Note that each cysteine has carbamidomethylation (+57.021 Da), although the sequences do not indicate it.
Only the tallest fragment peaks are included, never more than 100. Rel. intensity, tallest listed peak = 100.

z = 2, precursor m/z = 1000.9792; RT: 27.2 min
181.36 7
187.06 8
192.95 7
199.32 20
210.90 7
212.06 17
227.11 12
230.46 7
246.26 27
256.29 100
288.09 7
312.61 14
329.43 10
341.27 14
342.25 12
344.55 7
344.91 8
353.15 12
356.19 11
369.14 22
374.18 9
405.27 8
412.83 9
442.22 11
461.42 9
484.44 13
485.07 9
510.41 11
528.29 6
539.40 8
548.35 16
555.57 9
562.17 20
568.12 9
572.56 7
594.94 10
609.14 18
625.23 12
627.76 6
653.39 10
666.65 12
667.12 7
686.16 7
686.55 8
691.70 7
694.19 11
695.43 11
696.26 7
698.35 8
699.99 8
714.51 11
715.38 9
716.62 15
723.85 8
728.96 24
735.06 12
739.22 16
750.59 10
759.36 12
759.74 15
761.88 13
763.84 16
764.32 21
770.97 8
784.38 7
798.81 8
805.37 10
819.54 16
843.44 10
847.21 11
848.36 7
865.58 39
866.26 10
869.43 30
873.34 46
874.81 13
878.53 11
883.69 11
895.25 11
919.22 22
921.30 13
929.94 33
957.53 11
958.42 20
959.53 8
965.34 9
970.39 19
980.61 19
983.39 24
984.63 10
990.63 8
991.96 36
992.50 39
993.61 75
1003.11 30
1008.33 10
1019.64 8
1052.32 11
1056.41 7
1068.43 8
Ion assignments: 246.26 (y2); 256.29 (b3); 341.27 (a4); 369.14 (b4); 374.18 (y3); 461.42 (y4); 484.44 (b5); 548.35 (y5); 555.57 (b6); 667.12 (y12++); 764.32 (y7); 770.97 (b15++); 784.38 (b8); 865.58 (y8); 873.34 (y16++); 929.94 (y17++); 990.63 (b10-H2O); 991.96 (prec-H2O++); 993.61 (y9)
Candidates, best first:
  AAILDANDSHQTDTSSQVK (almost certain)
Monoisotopic mass: 1999.9447 Da
Error: -0.4 ppm
Matched intensity: 34%
Backbone bonds with an ion: 14 of 18
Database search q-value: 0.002
Protein: Signal recognition particle subunit SRP68 (Srp68, Q8BMA6)
Position in protein: 529-547
Species: Mus musculus
Termini: one end was not made by the enzyme
Residues the ladder does not order: S9-H10, D13-T14, V18-K19

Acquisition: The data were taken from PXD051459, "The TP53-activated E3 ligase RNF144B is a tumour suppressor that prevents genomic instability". Source species: Mus musculus. Sample details: material: oncogene-expressing (E1A, HRas G12V) mouse embryonic fibroblasts; genotype: Rnf144b knockdown (shRNA); medium: DMEM with 10% FBS. Peptides were generated by digestion with trypsin. The instrument was Orbitrap Eclipse, and the fragmentation method was HCD. Fragment masses are of low resolution, good to about 0.5 m/z.